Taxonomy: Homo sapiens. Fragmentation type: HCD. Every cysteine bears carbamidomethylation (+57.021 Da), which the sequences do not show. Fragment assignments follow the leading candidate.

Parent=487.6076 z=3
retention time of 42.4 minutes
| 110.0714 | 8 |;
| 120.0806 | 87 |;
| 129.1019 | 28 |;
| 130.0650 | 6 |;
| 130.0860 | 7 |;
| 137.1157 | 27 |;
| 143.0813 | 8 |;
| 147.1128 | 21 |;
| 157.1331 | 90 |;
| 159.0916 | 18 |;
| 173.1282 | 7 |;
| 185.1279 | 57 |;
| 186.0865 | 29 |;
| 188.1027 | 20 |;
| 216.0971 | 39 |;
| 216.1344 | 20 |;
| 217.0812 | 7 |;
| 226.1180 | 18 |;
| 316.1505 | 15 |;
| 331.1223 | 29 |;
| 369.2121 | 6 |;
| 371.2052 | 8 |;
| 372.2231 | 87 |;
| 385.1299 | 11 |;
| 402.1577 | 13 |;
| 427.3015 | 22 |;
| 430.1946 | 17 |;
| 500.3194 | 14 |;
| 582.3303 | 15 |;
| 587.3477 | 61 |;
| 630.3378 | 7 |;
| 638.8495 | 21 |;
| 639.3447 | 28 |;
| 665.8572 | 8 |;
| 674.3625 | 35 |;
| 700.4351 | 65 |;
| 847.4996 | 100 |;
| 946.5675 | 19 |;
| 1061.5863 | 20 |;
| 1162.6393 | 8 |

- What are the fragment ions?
  147.1128: y1 +K | 372.2231: y3 +PQ | 500.3194: y4 +K | 587.3477: y5 +S | 700.4351: y6 +L | 847.4996: y7 +F | 946.5675: y8 +V | 1061.5863: y9 +D | 1162.6393: y10 +T | 638.8495: y11(2+) +N | 674.3625: y12(2+) +A | 185.1279: b2 +LA | 129.1019: y1-H2O | 130.0860: y1-NH3 | 630.3378: y11-NH3(2+) | 665.8572: y12-NH3(2+) | 157.1331: a2 | 186.0865: int(AN) | 188.1027: int(NT-CO) | 216.0971: int(NT) | 216.1344: int(SK) | 217.0812: int(TD) | 226.1180: int(PQ) | 316.1505: int(TDV) | 331.1223: int(NTD) | 402.1577: int(ANTD) | 430.1946: int(NTDV) | 120.0806: imm(F)

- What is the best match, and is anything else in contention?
  - LANTDVFLSKPQK [secure, 99%]

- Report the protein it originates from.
  Peroxiredoxin-like 2A (PRXL2A, Q9BRX8), residues 31 to 43.

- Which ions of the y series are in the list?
  y1, y3, y4, y5, y6, y7, y8, y9, y10, y11 and y12.